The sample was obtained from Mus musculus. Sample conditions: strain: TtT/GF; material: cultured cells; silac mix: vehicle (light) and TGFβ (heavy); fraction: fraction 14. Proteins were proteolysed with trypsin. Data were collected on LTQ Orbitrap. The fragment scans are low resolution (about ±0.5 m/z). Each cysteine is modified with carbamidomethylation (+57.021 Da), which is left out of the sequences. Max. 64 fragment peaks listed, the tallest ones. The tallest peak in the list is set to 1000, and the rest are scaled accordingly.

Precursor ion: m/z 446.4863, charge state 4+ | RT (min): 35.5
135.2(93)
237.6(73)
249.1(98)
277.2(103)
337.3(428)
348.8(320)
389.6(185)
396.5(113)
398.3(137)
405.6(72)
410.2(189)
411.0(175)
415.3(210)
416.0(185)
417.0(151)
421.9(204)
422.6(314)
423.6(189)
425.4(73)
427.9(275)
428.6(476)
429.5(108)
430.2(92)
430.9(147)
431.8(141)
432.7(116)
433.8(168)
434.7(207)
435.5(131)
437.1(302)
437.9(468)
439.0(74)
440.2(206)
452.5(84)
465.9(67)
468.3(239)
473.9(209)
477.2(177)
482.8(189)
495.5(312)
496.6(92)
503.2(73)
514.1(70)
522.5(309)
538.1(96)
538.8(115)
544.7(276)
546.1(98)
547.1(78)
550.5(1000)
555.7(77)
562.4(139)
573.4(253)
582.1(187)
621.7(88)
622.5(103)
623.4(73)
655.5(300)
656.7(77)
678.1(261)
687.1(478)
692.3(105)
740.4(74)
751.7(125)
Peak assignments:
- y3, 337.3
- y4^2, 237.6
- y6, 692.3
- y7^2, 396.5
- y9^2, 522.5
- y9^3, 348.8
- y11^2, 622.5
- y12^2, 687.1
- y13^2, 751.7
- y14^3, 550.5
- b6, 740.4
- b10^2, 582.1
- b11^2, 655.5
- y1-H2O, 135.2
Ranking:
#1 K(+6)FEESIHDVAFHPSK(+6): 99%
Elemental formula: C69[13C]12H119N21O24
Monoisotopic mass: 1781.9139 Da
Precursor mass error: +1.2 ppm
Matched intensity: 31%
Order taken from the database: S5-I6, H7-D8, P13-K15